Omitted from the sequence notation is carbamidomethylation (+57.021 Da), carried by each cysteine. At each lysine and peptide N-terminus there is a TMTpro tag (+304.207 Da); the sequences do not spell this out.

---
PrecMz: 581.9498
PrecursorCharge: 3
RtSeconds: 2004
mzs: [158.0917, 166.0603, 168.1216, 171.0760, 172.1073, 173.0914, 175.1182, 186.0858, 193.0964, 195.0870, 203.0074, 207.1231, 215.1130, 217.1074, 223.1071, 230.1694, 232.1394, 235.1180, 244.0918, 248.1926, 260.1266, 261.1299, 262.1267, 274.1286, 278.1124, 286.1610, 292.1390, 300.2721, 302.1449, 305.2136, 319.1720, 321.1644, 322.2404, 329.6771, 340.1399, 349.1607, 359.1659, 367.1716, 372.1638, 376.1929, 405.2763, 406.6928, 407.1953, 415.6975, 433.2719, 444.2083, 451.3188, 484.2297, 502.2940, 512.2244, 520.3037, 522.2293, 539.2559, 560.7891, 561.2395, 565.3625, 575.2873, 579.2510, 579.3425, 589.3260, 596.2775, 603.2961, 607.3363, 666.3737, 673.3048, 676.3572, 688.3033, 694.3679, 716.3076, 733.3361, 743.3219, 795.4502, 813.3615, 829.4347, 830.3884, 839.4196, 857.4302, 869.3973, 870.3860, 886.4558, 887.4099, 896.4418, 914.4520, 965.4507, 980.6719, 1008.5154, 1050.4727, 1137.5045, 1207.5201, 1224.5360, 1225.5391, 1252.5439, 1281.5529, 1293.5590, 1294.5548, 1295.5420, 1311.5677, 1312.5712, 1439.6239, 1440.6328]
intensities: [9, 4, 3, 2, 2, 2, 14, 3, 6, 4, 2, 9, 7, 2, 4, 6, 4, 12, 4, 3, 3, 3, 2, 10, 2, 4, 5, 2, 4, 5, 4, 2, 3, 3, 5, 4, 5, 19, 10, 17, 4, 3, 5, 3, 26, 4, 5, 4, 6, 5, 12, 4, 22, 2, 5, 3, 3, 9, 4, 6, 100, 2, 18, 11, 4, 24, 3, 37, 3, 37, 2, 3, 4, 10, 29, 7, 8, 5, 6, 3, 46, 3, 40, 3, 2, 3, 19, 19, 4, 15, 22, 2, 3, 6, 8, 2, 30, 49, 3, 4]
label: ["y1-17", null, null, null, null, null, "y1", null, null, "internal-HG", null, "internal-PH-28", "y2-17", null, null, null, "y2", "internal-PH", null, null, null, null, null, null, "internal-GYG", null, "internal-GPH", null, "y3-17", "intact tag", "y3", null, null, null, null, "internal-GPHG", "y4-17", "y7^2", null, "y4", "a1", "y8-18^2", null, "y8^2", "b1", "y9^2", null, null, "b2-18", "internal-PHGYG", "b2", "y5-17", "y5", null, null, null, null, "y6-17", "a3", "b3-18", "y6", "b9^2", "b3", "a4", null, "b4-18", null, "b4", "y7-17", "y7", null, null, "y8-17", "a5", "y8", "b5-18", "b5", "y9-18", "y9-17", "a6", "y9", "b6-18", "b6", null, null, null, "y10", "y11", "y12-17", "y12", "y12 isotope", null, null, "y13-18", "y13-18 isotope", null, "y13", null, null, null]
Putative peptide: QSSSYGPHGYGSGR
Match probability: 99%
Alternatives: nothing close
Modifications: only the fixed ones; Molecular formula: C68[13C]7H111N21[15N]2O25; Theoretical neutral mass: 1742.8297 Da; Protein match: Hornerin (HRNR, Q86YZ3); Position in protein: 554-567; Residues the ladder does not order: none

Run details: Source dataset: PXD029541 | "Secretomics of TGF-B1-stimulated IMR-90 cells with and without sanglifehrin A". organism=Homo sapiens. Peptides were produced with trypsin as the protease.